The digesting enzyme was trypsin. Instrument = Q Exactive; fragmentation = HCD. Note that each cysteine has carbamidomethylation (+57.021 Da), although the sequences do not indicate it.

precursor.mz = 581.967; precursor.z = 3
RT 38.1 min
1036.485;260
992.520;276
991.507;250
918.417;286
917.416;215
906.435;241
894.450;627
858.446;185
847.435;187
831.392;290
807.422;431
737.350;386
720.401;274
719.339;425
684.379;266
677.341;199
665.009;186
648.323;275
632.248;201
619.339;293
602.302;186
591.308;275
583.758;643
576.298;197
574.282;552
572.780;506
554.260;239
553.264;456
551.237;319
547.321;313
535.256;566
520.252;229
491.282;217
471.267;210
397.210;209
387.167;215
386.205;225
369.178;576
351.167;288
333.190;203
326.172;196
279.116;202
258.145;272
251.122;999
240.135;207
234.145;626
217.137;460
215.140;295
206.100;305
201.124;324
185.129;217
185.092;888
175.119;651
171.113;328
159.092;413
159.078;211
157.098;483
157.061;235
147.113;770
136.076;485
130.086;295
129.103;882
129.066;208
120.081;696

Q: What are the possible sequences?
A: PSPSPSPSLSSTQSAVSK
Match probability: 99%

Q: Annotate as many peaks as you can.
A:
mz,ion
129.10,y1-H2O+
130.09,y1-NH3+
147.11,y1+
157.10,a2+
185.09,b2+
234.15,y2+
240.14,int SAV-H2O
258.15,int SAV
351.17,b4-H2O+
369.18,b4+
386.21,int QSAV
491.28,y5+
535.26,b6-H2O+
553.26,b6+
576.30,parent-NH3+++
619.34,y6+
719.34,b8-H2O+
720.40,y7+
737.35,b8+
807.42,y8+
894.45,y9+